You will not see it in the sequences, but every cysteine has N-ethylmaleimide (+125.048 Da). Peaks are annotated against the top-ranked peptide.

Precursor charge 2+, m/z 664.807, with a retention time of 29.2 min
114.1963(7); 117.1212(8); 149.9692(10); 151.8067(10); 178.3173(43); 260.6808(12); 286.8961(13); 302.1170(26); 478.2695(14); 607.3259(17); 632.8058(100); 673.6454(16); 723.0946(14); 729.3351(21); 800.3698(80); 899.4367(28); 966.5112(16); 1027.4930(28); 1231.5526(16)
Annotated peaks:
y5	729.3351
y6	800.3698
y7	899.4367
y8	1027.4930
y10	1231.5526
b3	302.1170
precursor-CH4SO²⁺	632.8058
Potential peptides: {"PGM(ox)QVACTQPR": 0.95}
Molecular formula: C54H89N17O18S2
Theoretical neutral mass: 1327.6013 Da
Cleavages seen: 5 of 10
Residues whose order the peaks leave open: G2-M3, C7-R11

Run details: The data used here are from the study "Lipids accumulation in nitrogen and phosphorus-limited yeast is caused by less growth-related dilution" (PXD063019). Organisms in this study: Yarrowia lipolytica and Rhodotorula toruloides. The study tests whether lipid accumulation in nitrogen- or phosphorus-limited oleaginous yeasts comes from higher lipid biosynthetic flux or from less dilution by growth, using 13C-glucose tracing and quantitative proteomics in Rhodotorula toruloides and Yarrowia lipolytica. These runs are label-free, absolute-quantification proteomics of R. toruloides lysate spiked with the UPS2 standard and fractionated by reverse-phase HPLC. Recorded for this sample: strain: IFO0880; material: cells; method: label-free data-dependent acquisition, Orbitrap Fusion Lumos. The digesting enzyme was trypsin. Ion dissociation was performed by HCD.